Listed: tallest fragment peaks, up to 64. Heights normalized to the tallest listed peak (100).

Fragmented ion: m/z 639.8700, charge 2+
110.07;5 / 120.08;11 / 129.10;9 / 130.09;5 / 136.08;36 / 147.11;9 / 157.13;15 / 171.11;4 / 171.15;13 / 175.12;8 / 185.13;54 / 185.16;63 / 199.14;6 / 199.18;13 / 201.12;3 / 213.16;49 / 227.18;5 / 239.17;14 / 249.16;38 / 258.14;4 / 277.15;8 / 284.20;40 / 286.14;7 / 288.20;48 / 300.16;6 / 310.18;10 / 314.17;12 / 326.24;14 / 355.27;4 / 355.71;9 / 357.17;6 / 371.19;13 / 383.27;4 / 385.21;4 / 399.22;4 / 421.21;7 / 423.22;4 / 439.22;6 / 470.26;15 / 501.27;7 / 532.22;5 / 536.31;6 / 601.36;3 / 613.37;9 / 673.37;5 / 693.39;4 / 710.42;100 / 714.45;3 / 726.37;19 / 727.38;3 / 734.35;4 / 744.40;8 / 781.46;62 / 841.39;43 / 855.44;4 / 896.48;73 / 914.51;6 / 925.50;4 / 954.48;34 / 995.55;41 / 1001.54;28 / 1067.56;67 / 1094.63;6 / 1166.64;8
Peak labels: 175.12 (y1+), 288.20 (y2+), 613.37 (y5+), 710.42 (y6+), 355.71 (y6++), 781.46 (y7+), 896.48 (y8+), 995.55 (y9+), 1094.63 (y10+), 185.13 (b2+), 284.20 (b3+), 383.27 (b4+), 693.39 (y6-NH3+), 157.13 (a2+), 355.27 (a4+), 171.11 (AV internal), 171.15 (VV-CO internal), 199.14 (VV internal), 286.14 (VDA internal), 314.17 (VVD internal), 385.21 (AVVD internal), 423.22 (PPLD internal), 536.31 (PPLDL internal)
Best candidate: LAVVDAPPLDLR
ID confidence: 0.90
Formula: C58H99N15O17 | Monoisotopic mass: 1277.7343 Da | Mass error: -6.9 ppm | Intensity explained: 47% | Backbone bonds with an ion: 8 of 11 | Order not shown by the fragments: L1-A2, P8-D10

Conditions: The sample analysed here came from Homo sapiens. Fragmentation was carried out by HCD.